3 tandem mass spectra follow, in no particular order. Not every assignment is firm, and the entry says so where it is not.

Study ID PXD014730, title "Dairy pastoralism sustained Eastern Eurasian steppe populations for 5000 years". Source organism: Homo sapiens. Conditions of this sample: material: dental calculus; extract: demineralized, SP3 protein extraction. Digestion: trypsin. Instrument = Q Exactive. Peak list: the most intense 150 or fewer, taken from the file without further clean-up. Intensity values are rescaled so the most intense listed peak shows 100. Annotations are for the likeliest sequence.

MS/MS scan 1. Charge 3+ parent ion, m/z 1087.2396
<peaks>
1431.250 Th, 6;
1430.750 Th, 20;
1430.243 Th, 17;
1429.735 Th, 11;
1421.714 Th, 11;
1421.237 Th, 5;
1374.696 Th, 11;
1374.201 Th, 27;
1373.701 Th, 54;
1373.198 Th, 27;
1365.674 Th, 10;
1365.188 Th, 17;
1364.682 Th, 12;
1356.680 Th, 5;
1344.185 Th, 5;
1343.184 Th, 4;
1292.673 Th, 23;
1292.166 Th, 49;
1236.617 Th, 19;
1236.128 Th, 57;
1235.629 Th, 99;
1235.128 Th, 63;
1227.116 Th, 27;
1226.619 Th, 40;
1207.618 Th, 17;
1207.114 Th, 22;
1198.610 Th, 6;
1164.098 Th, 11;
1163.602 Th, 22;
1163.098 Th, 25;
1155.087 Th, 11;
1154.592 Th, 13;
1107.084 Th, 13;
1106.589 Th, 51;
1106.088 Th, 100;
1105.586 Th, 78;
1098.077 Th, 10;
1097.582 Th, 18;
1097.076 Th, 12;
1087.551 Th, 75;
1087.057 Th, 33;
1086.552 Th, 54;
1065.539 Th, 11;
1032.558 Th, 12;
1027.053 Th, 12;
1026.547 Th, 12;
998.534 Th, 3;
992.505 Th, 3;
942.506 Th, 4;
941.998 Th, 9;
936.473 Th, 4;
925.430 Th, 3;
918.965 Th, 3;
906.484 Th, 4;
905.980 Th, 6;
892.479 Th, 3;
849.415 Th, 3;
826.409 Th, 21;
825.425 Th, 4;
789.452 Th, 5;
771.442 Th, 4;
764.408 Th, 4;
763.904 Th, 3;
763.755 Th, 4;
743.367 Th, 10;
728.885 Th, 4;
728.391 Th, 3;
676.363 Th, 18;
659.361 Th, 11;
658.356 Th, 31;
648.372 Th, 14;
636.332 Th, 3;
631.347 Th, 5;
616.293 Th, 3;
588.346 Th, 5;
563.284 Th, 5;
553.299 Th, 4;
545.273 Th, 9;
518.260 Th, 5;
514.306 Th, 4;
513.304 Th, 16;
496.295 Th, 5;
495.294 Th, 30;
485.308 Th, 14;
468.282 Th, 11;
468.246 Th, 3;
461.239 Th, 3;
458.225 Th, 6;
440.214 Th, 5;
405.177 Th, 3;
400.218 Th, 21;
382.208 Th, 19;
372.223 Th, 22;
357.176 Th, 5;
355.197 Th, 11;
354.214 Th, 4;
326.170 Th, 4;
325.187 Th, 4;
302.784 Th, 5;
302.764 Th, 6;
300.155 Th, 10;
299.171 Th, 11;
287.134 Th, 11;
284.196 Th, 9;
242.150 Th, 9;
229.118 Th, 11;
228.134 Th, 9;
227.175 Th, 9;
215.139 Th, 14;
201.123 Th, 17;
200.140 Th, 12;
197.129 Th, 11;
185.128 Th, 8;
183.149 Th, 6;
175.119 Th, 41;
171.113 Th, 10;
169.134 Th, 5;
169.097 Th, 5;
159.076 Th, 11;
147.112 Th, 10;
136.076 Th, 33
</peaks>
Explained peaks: none
Best hit: none found

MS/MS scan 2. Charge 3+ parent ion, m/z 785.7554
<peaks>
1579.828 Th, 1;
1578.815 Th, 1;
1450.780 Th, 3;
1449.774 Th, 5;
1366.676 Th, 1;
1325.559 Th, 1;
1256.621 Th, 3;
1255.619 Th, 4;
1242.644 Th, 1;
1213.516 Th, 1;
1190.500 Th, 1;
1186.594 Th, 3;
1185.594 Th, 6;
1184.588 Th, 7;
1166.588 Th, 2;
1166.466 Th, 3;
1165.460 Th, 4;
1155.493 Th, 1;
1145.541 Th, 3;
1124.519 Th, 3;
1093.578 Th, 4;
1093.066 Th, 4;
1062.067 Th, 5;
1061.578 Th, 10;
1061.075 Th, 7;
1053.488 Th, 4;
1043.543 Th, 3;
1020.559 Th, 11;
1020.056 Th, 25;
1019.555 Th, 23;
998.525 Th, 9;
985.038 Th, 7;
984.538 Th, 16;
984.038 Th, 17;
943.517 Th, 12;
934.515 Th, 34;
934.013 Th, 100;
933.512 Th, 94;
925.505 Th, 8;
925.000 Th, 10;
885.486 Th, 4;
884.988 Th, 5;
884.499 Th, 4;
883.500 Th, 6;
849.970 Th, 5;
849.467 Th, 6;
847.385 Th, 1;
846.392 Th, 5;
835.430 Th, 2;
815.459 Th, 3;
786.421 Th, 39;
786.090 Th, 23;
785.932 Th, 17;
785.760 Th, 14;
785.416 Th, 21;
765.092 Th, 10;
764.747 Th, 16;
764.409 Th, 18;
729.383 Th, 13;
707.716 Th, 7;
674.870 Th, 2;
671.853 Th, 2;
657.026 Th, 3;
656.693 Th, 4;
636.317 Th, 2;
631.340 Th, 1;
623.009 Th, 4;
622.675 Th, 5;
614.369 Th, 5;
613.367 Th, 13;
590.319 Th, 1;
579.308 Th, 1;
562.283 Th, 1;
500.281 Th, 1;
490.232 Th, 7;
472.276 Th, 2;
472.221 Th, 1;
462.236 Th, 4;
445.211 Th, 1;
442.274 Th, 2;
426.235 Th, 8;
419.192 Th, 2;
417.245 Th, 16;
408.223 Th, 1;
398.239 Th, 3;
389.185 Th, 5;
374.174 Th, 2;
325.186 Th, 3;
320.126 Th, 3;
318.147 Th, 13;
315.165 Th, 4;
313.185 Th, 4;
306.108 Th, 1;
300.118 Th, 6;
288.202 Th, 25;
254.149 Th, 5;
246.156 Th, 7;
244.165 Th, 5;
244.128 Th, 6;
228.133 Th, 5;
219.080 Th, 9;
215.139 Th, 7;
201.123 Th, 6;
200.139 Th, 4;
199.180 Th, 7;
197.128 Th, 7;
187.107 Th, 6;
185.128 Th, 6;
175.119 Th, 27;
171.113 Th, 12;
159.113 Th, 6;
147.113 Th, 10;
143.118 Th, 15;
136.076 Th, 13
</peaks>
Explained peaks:
ion	m/z
y1 +R	175.119
y2 +I	288.202
y3 +E	417.245
y5 +VD	631.340
y7 +IA	815.459
y8 +Q	943.517
y11^2 +RQN(+0.98)	671.853
y14^2 +KLN	849.467
y15^2 +A	884.988
y16^2 +P	933.512
y17^2 +T	984.038
y18^2 +A	1019.555
y19^2 +M(+15.99)	1093.066
b2 +GL	171.113
b3 +M(+15.99)	318.147
b4 +A	389.185
b5 +T	490.232
y16-NH3^2	925.000
y19-CH4SO^2	1061.075
b3-CH4SO	254.149
b4-CH4SO	325.186
b5-CH4SO	426.235
b5-H2O	472.221
a2	143.118
a5	462.236
int IA	185.128
int AK	200.139
int M(+15.99)A	219.080
int LN	228.133
int QIA	313.185
int M(+15.99)AT	320.126
int TPAK	398.239
y14^2 isotope	849.970
y15^2 isotope	885.486
y16-NH3^2 isotope	925.505
y16^2 isotope	934.013
y16^2 2nd isotope	934.515
y17^2 isotope	984.538
y17^2 2nd isotope	985.038
y18^2 isotope	1020.056
y18^2 2nd isotope	1020.559
y19-CH4SO^2 isotope	1061.578
Best hit: GLM(+15.99)ATPAKLNRQN(+0.98)QIAVDEIR, 70%; GLM(+15.99)ATPAKLNRQ(+0.98)NQIAVDEIR, 20%
Same sequence; the site is what is uncertain.
Organism: Homo sapiens

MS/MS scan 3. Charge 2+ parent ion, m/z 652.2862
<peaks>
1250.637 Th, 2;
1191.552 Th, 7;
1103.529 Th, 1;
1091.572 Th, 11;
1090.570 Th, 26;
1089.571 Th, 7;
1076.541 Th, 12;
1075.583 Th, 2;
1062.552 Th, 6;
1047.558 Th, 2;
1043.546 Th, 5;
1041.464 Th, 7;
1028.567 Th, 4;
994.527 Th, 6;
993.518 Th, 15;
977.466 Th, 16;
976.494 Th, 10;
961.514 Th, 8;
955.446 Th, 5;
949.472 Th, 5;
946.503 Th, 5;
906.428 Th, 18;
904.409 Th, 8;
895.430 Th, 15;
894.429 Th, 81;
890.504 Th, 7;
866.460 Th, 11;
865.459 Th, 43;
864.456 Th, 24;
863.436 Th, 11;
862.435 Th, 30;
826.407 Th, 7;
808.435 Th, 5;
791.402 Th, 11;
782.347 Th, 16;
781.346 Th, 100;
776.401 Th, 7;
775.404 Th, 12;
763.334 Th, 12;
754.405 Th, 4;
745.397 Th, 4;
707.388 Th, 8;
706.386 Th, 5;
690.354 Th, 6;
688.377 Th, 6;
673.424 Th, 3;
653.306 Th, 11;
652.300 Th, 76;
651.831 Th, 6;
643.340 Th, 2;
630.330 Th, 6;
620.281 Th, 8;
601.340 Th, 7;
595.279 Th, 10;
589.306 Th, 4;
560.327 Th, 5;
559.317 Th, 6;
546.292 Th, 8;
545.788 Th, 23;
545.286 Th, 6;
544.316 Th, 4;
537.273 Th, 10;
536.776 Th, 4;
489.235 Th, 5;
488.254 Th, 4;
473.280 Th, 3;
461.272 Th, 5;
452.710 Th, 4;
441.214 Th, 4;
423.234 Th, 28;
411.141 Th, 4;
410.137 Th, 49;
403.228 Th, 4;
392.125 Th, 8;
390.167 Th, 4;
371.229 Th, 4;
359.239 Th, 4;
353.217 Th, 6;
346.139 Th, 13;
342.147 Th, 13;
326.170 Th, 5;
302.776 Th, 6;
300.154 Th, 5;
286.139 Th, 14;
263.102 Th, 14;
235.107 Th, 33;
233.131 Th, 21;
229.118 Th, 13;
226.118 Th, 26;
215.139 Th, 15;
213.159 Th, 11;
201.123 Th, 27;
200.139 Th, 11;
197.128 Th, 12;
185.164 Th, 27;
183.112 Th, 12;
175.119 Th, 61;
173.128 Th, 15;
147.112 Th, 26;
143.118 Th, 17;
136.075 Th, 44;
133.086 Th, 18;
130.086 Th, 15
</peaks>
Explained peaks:
ion	m/z
y1 +R	175.119
y3 +FT	423.234
y5 +GD	595.279
y7 +Q(+0.98)G	781.346
y8 +I	894.429
y9 +M(+15.99)	1041.464
b2 +DF	263.102
b3 +M(+15.99)	410.137
y7-H2O	763.334
y9-CH4SO	977.466
b3-CH4SO	346.139
b3-H2O	392.125
a2	235.107
parent-CH4SO^2	620.281
int IQ(+0.98)G	300.154
int M(+15.99)IQ(+0.98)	390.167
b3 isotope	411.141
y7 isotope	782.347
y8 isotope	895.430
Best hit: DFM(+15.99)IQ(+0.98)GGDFTR, 98%
Organism: Homo sapiens